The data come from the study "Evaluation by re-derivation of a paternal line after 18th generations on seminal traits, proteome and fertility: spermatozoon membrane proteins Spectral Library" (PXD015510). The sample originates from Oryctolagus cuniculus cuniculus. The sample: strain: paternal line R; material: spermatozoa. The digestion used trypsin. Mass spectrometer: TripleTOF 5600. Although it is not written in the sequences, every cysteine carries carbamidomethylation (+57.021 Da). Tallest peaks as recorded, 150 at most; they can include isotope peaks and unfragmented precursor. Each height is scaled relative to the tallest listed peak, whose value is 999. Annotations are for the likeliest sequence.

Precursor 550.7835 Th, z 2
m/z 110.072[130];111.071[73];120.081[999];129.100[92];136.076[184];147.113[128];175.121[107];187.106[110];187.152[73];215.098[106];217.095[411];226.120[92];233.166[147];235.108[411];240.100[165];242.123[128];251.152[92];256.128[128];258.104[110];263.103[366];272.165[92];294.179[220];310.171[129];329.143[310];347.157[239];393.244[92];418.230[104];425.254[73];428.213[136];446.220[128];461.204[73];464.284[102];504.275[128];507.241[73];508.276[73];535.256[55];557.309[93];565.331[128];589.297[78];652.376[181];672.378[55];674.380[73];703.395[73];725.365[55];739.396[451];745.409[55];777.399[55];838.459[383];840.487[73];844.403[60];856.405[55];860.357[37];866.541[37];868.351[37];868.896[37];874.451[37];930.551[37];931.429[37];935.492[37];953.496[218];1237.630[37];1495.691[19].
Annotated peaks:
147.113 y1
294.179 y2
393.244 y3
464.284 y4
565.331 y5
652.376 y6
739.396 y7
838.459 y8
953.496 y9
263.103 b2
129.100 y1-H2O
935.492 y9-H2O
235.108 a2
187.106 int(VS)
347.157 int(SSTA)
120.081 imm F
Leading candidate: FDVSSTAVFK, high, 99%
Modifications: none | Precursor error: -2.3 ppm | Share of listed intensity explained: 49% | Protein: Protein Niban 2 (NIBAN2, G1SMT2) | Location: 420-429 | Taxon: Oryctolagus cuniculus | Measured neutral mass: 1099.552 Da | Residues whose order the peaks leave open: none